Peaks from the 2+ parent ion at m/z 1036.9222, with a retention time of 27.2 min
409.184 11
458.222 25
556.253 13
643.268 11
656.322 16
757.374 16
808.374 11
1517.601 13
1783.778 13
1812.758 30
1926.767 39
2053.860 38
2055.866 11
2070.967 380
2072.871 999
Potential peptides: {"KEAEPTTEDGDEGASFFDQ": "90%"}
Modifications: none; Molecular formula: C87H125N21O38; Precursor error: -9.4 ppm; Protein: Protein transport protein SEC31 (PDIGIT_LOCUS12318, A0A9W4XVD1); Taxon: Periconia digitata; Measured neutral mass: 2071.830 Da; Cleavage: one end was not made by the enzyme
Marked peaks:
b4	458.222
y5	643.268
b6	656.322
b7	757.374
b15	1517.601
b18	1926.767

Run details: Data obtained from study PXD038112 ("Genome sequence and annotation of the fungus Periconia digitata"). Species: Periconia digitata. Recorded for this sample: strain: Y3 (CNCM I-4278); material: mycelium. The sample was digested using trypsin. Instrument | timsTOF Pro.